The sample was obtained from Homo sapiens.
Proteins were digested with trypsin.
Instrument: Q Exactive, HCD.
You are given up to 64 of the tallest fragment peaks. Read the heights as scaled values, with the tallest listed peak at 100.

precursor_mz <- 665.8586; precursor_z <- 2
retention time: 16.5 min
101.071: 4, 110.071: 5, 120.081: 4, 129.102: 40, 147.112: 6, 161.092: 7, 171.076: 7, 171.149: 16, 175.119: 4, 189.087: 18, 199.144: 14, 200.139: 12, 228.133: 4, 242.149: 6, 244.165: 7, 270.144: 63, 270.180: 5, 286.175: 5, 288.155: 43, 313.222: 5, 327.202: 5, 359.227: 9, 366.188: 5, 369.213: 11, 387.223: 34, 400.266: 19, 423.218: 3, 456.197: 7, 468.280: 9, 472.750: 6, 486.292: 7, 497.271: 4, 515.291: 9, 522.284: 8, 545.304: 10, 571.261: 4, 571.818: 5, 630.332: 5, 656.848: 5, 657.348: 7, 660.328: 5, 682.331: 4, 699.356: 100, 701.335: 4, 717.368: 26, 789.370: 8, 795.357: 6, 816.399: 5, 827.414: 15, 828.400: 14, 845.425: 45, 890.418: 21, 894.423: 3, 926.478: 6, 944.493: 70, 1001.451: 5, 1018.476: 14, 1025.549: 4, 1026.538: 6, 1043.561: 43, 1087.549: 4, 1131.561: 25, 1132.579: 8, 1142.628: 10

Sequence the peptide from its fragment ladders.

For precursor m/z 665.8586 and charge 2+: neutral mass 1329.703 Da.

Reading the y ions from the C-terminus, with water plus a proton (19.018) as the start:
y1 147.112: +128.094 = K
y2 244.165: +97.053 = P
y3 400.266: +156.101 = R
y4 515.291: +115.025 = D
y 717.368: +202.077 = a gap (could be A + M, or D + S, or T + T, in either order)
y 845.425: +128.057 = Q
y 944.493: +99.068 = V
y 1043.561: +99.068 = V
y 1142.628: +99.067 = V
Mass difference, last y ion to MH+: 188.08 = a gap (could be G + M, or S + T, in either order)

Reading from the N-terminal end, the b series starts at a proton (1.007):
b2 189.087: +188.080 = a gap (could be G + M, or S + T, in either order)
b3 288.155: +99.068 = V
b4 387.223: +99.068 = V
b5 486.292: +99.069 = V
b 1087.549: +601.257 = a gap of unknown composition
From the last b ion to the whole peptide (MH+ - H2O): 225.15 = a gap (could be K + P, in either order)

From these steps alone: <gap 188.080>VVVQ<gap 202.077>DRPK.

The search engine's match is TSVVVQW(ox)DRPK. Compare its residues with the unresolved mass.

TS weighs 188.080, for the gap of 188.080.
W(ox) weighs 202.074, for the gap of 202.077.
Whole peptide: calculated 1329.704 Da, measured 1329.703.

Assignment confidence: 90%
Ions assigned:
* 147.11 = y1+
* 244.17 = y2+
* 400.27 = y3+
* 515.29 = y4+
* 717.37 = y5+
* 845.43 = y6+
* 423.22 = y6++
* 944.49 = y7+
* 472.75 = y7++
* 1043.56 = y8+
* 522.28 = y8++
* 1142.63 = y9+
* 571.82 = y9++
* 189.09 = b2+
* 288.16 = b3+
* 387.22 = b4+
* 486.29 = b5+
* 1087.55 = b9+
* 129.10 = y1-H2O+
* 699.36 = y5-H2O+
* 827.41 = y6-H2O+
* 828.40 = y6-NH3+
* 926.48 = y7-H2O+
* 1025.55 = y8-H2O+
* 1026.54 = y8-NH3+
* 171.08 = b2-H2O+
* 270.14 = b3-H2O+
* 369.21 = b4-H2O+
* 468.28 = b5-H2O+
* 161.09 = a2+
* 359.23 = a4+
* 656.85 = p-H2O++
* 657.35 = p-NH3++
* 171.15 = int(VV-CO)
* 199.14 = int(VV)
* 200.14 = int(VQ-CO)
* 228.13 = int(VQ)
* 286.18 = int(SVV)
* 327.20 = int(VVQ)
* 571.26 = int(W(ox)DRP)
* 101.07 = immonium Q